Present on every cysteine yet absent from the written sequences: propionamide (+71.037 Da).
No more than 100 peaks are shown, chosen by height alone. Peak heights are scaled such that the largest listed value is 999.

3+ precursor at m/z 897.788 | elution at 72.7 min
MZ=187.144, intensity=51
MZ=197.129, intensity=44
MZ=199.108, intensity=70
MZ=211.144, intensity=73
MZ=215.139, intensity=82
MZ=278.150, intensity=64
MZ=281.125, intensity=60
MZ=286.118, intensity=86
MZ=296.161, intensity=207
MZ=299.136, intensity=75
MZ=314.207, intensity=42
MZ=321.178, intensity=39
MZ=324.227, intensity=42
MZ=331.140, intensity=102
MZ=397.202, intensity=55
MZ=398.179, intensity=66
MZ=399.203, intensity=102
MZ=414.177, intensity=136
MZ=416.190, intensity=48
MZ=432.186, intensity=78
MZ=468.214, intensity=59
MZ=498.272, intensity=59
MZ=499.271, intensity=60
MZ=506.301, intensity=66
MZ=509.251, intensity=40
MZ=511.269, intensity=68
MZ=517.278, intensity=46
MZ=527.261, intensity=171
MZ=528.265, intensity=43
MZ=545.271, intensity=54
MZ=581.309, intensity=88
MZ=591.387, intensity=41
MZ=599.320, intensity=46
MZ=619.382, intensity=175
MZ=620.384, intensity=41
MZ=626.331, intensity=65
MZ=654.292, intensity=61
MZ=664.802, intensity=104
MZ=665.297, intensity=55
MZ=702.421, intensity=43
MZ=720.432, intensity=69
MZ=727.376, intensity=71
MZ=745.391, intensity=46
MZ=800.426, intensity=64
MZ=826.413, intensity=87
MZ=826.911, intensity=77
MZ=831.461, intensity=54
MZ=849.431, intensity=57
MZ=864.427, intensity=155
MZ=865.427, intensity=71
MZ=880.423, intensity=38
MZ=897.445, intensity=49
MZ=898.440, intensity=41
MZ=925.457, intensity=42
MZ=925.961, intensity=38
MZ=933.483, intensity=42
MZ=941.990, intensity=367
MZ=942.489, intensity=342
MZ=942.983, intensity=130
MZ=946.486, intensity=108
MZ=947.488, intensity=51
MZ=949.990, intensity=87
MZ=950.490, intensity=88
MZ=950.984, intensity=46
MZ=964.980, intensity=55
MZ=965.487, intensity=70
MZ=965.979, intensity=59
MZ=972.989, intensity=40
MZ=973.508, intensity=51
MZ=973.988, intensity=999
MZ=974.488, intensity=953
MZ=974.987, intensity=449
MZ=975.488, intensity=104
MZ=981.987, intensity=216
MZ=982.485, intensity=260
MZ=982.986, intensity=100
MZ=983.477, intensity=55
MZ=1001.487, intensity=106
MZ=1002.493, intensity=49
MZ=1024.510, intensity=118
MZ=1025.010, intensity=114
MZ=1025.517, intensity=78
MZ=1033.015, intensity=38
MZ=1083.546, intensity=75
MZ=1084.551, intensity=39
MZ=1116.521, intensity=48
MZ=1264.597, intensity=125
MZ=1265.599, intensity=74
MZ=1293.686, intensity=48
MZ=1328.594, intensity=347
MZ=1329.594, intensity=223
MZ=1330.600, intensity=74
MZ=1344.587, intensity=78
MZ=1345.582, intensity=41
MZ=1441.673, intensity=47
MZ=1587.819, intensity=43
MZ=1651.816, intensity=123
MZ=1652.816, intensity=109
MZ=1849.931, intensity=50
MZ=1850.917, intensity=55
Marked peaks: 187.144 int(TI-CO), 197.129 int(TI-H2O), 199.108 int(TP), 211.144 int(PI), 215.139 int(TI), 278.150 int(TPP-H2O), 296.161 int(TPP), 314.207 int(TIV), 321.178 y3, 324.227 int(PII), 331.140 b3, 414.177 b4-H2O, 432.186 b4, 468.214 y4, 506.301 int(PPTPI), 517.278 a5, 527.261 b5-H2O, 528.265 b5-H2O isotope, 545.271 b5, 619.382 int(PPTPII), 620.384 int(PPTPII) isotope, 626.331 b6-H2O, 654.292 y5, 664.802 y11++, 665.297 y11++ isotope, 727.376 b7-H2O, 745.391 b7, 800.426 y7-CH4SO, 826.413 y14++, 826.911 y14++ isotope, 864.427 y7, 865.427 y7 isotope, 925.457 y16++, 925.961 y16++ isotope, 941.990 y17-CH4SO++, 942.489 y17-CH4SO++ isotope, 942.983 y17-CH4SO++ 2nd isotope, 964.980 y17-H2O++, 965.487 y17-H2O++ isotope, 973.988 y17++, 974.488 y17++ isotope, 974.987 y17++ 2nd isotope, 975.488 y17++ 3rd isotope, 1001.487 y8, 1002.493 y8 isotope, 1024.510 y18++, 1025.010 y18++ isotope, 1025.517 y18++ 2nd isotope, 1116.521 y9, 1264.597 y11-CH4SO, 1265.599 y11-CH4SO isotope, 1328.594 y11, 1329.594 y11 isotope, 1330.600 y11 2nd isotope, 1441.673 y12, 1587.819 y14-CH4SO, 1651.816 y14, 1652.816 y14 isotope, 1849.931 y16
First choice: AGW(ox)TIVTPPTPIIPDDHPLWM(ox)SSK (prob. 70%)
Precursor neutral mass: 2690.342 Da

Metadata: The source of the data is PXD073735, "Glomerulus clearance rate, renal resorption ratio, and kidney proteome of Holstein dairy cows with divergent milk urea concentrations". The biological material was derived from Bos taurus. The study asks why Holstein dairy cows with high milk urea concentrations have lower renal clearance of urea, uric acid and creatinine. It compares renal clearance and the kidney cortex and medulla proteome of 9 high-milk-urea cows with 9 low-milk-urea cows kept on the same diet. Conditions of this sample: strain: German Holstein; material: kidney cortex and medulla; medium: total mixed ration, 15% crude protein. Proteins were proteolysed with trypsin. The measurements were made on Q Exactive HF.